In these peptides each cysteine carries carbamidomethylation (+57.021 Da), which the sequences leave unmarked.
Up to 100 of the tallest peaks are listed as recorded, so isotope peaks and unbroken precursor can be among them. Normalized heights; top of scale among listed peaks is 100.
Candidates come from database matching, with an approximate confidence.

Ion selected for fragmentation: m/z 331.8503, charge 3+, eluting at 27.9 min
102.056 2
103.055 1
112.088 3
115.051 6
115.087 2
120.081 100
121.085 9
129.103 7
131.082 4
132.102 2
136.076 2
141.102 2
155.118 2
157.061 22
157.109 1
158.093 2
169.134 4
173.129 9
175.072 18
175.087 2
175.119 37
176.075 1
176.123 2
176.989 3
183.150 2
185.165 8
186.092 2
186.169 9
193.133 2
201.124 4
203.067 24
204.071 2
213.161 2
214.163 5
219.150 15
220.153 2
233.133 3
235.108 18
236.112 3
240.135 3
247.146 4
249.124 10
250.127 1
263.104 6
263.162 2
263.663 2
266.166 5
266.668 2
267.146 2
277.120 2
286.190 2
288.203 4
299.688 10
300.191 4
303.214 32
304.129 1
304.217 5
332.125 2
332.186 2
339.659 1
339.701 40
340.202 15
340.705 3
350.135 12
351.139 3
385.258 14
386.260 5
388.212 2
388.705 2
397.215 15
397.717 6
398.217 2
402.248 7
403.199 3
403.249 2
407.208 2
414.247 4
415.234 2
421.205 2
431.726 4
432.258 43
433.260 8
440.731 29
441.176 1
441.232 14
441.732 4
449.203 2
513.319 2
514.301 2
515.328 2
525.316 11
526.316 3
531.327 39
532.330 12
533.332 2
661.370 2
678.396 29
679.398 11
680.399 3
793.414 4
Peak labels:
102.056  imm. E
112.088  imm. R-NH3
120.081  imm. F
121.085  imm. F isotope
157.109  y1-H2O+
158.093  y1-NH3+
173.129  a2+
175.072  internal SD-CO
175.119  y1+
176.075  internal SD-CO isotope
176.123  y1+ isotope
201.124  b2+
203.067  internal SD
204.071  internal SD isotope
219.150  internal FV-CO
220.153  internal FV-CO isotope
235.108  internal DF-CO
236.112  internal DF-CO isotope
247.146  internal FV
263.104  internal DF
266.166  y4++
266.668  y4++ isotope
286.190  y2-NH3+
303.214  y2+
304.217  y2+ isotope
332.125  internal SDF-H2O
339.701  y5++
340.202  y5++ isotope
340.705  y5++ 2nd isotope
350.135  internal SDF
351.139  internal SDF isotope
388.212  y6-H2O++
388.705  y6-NH3++
397.215  y6++
397.717  y6++ isotope
398.217  y6++ 2nd isotope
414.247  y3-H2O+
415.234  y3-NH3+
431.726  y7-H2O++
432.258  y3+
433.260  y3+ isotope
440.731  y7++
441.232  y7++ isotope
441.732  y7++ 2nd isotope
449.203  internal SDFV
513.319  y4-H2O+
514.301  y4-NH3+
531.327  y4+
532.330  y4+ isotope
533.332  y4+ 2nd isotope
661.370  y5-NH3+
678.396  y5+
679.398  y5+ isotope
680.399  y5+ 2nd isotope
Leading candidate: LSDFVEKR
Match confidence: 99%
Theoretical neutral mass: 992.5291 Da | Backbone bonds with an ion: 7 of 7 | Neutral mass: 992.529 Da | Residues the ladder does not order: none

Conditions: Sampled organism(s): Marchantia polymorpha. Proteolysis: trypsin. Tandem mass spectra were obtained on Q Exactive by means of HCD fragmentation.